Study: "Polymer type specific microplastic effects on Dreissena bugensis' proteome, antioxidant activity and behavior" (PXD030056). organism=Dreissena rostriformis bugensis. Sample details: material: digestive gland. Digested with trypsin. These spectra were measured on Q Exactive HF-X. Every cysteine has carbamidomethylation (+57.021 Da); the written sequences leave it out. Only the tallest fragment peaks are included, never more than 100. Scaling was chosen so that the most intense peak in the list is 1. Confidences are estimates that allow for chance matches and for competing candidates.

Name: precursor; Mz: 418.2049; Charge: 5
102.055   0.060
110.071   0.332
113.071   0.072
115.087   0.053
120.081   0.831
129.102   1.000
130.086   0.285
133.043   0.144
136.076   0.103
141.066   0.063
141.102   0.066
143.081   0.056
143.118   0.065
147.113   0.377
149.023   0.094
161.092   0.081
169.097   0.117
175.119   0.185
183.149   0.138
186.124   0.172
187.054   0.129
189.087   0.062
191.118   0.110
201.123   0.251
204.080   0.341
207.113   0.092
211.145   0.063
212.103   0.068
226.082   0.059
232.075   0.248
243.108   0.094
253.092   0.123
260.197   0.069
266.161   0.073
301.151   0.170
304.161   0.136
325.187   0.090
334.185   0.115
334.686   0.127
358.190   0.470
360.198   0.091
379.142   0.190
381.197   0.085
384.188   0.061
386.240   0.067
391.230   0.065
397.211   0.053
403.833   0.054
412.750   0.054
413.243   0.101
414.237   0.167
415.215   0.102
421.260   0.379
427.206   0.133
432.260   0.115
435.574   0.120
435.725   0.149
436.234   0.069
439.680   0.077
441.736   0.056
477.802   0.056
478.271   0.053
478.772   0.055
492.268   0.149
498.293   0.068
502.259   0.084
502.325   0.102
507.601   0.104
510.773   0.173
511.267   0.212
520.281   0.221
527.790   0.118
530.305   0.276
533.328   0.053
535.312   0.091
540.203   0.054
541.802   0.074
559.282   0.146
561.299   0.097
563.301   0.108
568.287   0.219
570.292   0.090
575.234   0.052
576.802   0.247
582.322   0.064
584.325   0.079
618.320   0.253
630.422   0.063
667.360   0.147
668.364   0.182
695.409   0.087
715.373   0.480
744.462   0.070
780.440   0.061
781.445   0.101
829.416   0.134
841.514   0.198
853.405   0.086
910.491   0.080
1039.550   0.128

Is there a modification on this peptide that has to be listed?
No, nothing to report.

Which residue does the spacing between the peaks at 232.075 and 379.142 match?
Gap of 147.067 observed, consistent with residue mass 147.068 for phenylalanine (F).

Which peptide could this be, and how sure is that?
CAFSTTDHKPINPGEKER
Estimated probability: 99%

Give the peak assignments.
102.055 E immonium
110.071 H immonium
120.081 F immonium
133.043 a1
175.119 y1
204.080 a2
232.075 b2
301.151 y5-NH3 2+
304.161 y2
325.187 int. PIN
358.190 y6 2+
379.142 b3
415.215 y7 2+
432.260 y3
435.574 y11 3+
507.601 y13 3+
520.281 y9 2+
561.299 y4
570.292 y15 3+
584.325 y10 2+
618.320 y5
715.373 y6
829.416 y7
1039.550 y9
Looks chimeric with: GKDIPNKELLK, charge 3, m/z 418.92; its peaks: y1 147.113, b2 186.124, y2 260.197, b4 414.237, y4 502.325, y5 630.422, y6 744.462, y7 841.514